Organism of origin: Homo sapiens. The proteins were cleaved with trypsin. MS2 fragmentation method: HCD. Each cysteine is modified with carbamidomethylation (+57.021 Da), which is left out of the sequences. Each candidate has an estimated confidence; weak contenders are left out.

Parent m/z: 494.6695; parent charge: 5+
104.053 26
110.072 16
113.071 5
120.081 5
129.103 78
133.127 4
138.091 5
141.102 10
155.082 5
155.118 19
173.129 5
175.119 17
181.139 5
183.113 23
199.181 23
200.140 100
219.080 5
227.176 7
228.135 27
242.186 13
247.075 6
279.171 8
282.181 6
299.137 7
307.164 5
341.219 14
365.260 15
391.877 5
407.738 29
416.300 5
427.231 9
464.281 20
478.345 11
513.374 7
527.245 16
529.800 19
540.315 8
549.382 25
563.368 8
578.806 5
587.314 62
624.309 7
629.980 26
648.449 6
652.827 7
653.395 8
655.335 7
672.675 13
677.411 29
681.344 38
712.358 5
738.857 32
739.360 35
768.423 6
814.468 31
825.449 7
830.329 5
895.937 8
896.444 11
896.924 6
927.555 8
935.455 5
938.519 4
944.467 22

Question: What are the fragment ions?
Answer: 104.053: Imm-M | 110.072: Imm-H | 120.081: Imm-F | 155.082: internal PG | 175.119: y1 | 199.181: internal LI-CO | 200.140: a2 | 219.080: internal MD-CO | 227.176: internal LI | 228.135: b2 | 242.186: internal LK | 247.075: internal MD | 299.137: internal PGGS | 341.219: b3 | 391.877: y9³⁺ | 407.738: y6²⁺ | 416.300: y3 | 464.281: y7²⁺ | 527.245: internal PGGSLD | 529.800: y8²⁺ | 563.368: y4 | 578.806: y9-NH3²⁺ | 587.314: y9²⁺ | 629.980: y17³⁺ | 652.827: y10²⁺ | 672.675: y18³⁺ | 677.411: y5 | 681.344: y11²⁺ | 738.857: y12²⁺ | 739.360: y12²⁺ 13C | 814.468: y6 | 895.937: y16²⁺ | 896.444: y16²⁺ 13C | 927.555: y7 | 935.455: y17-H2O²⁺ | 944.467: y17²⁺

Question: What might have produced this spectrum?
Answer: NLILKPGGSLDGMDMLHNFLKR
Est. probability: 0.99

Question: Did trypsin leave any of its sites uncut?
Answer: 1, on the C-terminal side of K21.

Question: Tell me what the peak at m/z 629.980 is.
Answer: At m/z 629.980: y17³⁺, corresponding to the last 17 residues (PGGSLDGMDMLHNFLKR), charge 3+.

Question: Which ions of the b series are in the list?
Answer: b2 and b3.